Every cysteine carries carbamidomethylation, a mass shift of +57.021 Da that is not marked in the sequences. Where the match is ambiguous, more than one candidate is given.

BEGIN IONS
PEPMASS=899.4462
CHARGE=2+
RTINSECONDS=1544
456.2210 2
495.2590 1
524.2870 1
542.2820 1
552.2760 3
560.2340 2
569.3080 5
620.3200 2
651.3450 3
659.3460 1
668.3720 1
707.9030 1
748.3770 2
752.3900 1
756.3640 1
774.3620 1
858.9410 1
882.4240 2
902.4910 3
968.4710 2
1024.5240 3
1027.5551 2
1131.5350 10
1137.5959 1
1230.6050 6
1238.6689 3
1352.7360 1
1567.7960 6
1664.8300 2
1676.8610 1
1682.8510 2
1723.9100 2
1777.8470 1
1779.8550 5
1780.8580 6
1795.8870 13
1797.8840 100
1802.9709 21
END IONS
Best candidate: DNSKN[Deamidated]TLYLQMNSLR
Certainty: possible, 45%
Could also be: DN[Deamidated]SKNTLYLQMNSLR (possible, 40%)
Measured neutral mass: 1796.878 Da
Explained peaks for the leading candidate: 560.23 b5; 569.31 y9 2+; 620.32 y5; 748.38 y6; 774.36 b7; 1024.52 y8; 1664.83 y14-H2O; 1682.85 y14; 1797.88 prec

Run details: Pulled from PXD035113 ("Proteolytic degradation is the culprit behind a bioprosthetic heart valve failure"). Organism of origin: Homo sapiens. The protease here was trypsin. Mass spectrometer: maXis.